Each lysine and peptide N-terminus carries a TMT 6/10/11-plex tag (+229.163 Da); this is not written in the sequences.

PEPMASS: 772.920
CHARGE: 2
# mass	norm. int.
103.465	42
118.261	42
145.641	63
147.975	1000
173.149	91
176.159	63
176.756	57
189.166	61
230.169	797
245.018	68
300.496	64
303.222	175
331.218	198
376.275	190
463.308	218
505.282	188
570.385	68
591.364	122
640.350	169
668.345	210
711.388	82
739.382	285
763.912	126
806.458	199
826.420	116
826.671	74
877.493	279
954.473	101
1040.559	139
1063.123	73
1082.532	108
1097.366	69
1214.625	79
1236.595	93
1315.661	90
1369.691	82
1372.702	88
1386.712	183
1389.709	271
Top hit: TSSYASQQSK, probability 0.99
Mods: only the fixed ones
Calculated monoisotopic mass: 1543.8248 Da
Matched intensity: 59%
Measured neutral mass: 1543.825 Da
Interpreted peaks: 230.169 = intact tag, 739.382 = b5, 877.493 = y6, 463.308 = y2, 668.345 = b4, 806.458 = y5, 331.218 = b1, 376.275 = y1, 505.282 = b3, 303.222 = a1, 640.350 = a4, 1040.559 = y7, 763.912 = precursor-H2O²⁺, 591.364 = y3, 826.420 = b6, 1082.532 = b8, 954.473 = b7, 711.388 = a5, 1214.625 = y9

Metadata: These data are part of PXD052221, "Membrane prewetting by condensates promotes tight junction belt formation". The sample was obtained from Canis lupus familiaris. Sample conditions: strain: MDCK-II. Protease for the digest: trypsin. The mass spectrometer used for acquisition was Orbitrap Fusion Lumos.